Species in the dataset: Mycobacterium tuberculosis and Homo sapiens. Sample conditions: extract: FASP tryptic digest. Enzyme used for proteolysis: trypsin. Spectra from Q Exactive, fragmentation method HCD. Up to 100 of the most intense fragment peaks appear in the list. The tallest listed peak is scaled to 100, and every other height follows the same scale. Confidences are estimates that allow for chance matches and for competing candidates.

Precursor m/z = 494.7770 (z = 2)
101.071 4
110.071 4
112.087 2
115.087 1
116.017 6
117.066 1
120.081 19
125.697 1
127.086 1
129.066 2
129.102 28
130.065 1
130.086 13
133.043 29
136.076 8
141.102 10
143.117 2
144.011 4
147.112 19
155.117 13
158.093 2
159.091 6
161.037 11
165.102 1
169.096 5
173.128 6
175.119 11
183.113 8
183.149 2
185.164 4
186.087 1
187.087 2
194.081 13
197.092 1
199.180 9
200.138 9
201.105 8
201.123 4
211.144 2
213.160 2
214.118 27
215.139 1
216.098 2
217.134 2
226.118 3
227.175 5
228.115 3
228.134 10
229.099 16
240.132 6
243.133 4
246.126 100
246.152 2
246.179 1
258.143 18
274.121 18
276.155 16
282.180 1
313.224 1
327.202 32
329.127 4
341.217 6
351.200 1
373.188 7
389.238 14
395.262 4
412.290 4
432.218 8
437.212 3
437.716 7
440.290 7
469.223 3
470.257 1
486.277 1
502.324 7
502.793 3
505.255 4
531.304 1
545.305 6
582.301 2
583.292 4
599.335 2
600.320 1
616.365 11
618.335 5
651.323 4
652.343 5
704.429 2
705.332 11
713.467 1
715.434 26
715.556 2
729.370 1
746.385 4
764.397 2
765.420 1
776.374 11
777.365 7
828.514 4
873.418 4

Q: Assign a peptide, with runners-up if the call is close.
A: C(cam)LVNLIEK - secure

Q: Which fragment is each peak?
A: y1+ +K at 147.112; y2+ +E at 276.155; y3+ +I at 389.238; y4+ +L at 502.324; y5+ +N at 616.365; y6+ +V at 715.434; y7+ +L at 828.514; b2+ +C(cam)L at 274.121; b3+ +V at 373.188; b5+ +NL at 600.320; y1-H2O+ at 129.102; y1-NH3+ at 130.086; y2-H2O+ at 258.143; y5-NH3+ at 599.335; b4-H2O+ at 469.223; b5-H2O+ at 582.301; b5-NH3+ at 583.292; a1+ at 133.043; a2+ at 246.126; internal-LVN at 327.202; internal-NLI at 341.217; internal-NLIE at 470.257
Likely interfering peptide: IPAC(cam)IAGER, 2+, precursor 493.76. Ions: y1+ at 175.119; b2+ at 211.144; b3+ at 282.180; y4+ at 432.218; y5+ at 545.305; y6+ at 705.332; y7+ at 776.374; y8+ at 873.418